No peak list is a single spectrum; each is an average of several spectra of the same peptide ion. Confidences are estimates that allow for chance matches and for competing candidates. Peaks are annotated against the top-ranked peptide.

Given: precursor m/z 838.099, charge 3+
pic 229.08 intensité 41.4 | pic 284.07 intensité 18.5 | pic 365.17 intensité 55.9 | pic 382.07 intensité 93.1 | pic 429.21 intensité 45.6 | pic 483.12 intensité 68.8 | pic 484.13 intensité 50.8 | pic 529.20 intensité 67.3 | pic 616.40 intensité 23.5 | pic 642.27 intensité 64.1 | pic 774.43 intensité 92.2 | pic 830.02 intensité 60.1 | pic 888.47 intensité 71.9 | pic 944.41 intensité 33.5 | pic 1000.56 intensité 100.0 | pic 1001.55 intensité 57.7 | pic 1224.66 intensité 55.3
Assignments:
616.40 → y5
774.43 → y7
1000.56 → y9
1224.66 → y11
830.02 → y15++
382.07 → b3
529.20 → b4
642.27 → b5
1001.55 → y9 isotope
Putative peptide: EHDFLPDLASYSHLLASLLNTR
Reliability: fairly high
Calculated mass: 2511.2758 Da; Protein: Pentatricopeptide repeat-containing protein CRP1, chloroplastic (CRP1, A0A1D6IEG9)

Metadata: Taxonomy: Zea mays. Note that fragmentation was by HCD. MS2 resolution: low (0.5 m/z tolerance).